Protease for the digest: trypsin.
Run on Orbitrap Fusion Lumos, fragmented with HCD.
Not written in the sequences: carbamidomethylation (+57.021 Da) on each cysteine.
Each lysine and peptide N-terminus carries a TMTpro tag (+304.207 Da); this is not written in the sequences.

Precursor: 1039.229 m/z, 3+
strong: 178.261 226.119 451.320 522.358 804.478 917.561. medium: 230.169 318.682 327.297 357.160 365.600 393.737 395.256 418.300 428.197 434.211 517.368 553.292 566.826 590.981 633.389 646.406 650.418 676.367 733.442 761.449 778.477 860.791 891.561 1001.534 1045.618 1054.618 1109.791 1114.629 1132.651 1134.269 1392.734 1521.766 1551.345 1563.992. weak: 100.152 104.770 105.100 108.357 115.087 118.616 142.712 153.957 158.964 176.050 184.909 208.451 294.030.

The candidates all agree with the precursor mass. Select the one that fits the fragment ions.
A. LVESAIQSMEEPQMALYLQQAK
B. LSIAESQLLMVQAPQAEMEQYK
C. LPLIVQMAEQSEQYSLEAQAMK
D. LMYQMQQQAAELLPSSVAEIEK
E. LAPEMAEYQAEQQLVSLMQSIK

The answer is A, LVESAIQSMEEPQMALYLQQAK. The b and y ions that match come to 16 for A, 2 for B, 2 for C, 2 for D and 2 for E.

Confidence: confident
What each peak is:
226.119 → internal PQ
357.160 → internal PQM
418.300 → b(1)
428.197 → internal PQMA
451.320 → y(1)
517.368 → b(2)
522.358 → y(2)
633.389 → y(3)-NH3
646.406 → b(3)
650.418 → y(3)
733.442 → b(4)
761.449 → y(4)-NH3
778.477 → y(4)
804.478 → b(5)
891.561 → y(5)
917.561 → b(6)
1045.618 → b(7)
1054.618 → y(6)
1114.629 → b(8)-H2O
1132.651 → b(8)
1392.734 → b(10)
1521.766 → b(11)